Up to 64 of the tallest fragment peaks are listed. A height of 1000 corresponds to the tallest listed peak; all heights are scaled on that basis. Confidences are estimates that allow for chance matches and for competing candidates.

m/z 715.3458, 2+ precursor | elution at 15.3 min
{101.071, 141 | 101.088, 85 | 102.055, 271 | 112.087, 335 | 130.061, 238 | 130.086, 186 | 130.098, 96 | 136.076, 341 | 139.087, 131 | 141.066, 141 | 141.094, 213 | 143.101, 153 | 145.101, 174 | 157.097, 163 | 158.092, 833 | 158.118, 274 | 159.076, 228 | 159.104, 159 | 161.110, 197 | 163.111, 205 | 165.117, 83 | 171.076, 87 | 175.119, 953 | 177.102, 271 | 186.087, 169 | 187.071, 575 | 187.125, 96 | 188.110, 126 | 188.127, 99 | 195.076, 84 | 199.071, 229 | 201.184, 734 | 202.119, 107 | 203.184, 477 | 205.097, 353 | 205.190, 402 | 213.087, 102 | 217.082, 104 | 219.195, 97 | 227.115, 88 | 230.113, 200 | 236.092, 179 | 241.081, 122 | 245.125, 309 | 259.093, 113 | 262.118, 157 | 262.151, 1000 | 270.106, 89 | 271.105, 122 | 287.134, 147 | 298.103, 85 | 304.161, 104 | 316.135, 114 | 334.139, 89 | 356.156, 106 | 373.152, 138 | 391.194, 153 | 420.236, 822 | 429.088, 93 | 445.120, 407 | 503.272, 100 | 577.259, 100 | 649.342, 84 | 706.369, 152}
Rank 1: (+304.21)-DTQGFGEESR (prob. 0.99)
Modifications: an iTRAQ 8-plex tag on the N-terminus | Elemental formula: C52[13C]7H92N17[15N]O23 | Mass error: -1.2 ppm | Explained intensity: 38% | Bonds covered: 7 of 9 | Observed mass: 1428.677 Da | Residues whose order the peaks leave open: T2-Q3, G6-E7
Annotation: 101.071 Q immonium; 102.055 E immonium; 112.087 R-NH3 immonium; 158.092 y1-NH3; 175.119 y1; 245.125 y2-NH3; 262.118 internal-GFG; 262.151 y2; 287.134 internal-TQG; 334.139 internal-FGE; 391.194 y3; 420.236 b1; 503.272 b2-H2O; 577.259 y5; 649.342 b3; 706.369 b4

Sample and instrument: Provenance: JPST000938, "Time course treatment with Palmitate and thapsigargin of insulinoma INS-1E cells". Sample source (organism): Rattus rattus. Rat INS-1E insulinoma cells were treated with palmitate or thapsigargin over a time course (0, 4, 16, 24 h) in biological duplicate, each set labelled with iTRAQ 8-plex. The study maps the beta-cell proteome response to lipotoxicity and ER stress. Proteins were subjected to digestion with trypsin. Note that the data were acquired on LTQ Orbitrap Velos with HCD fragmentation.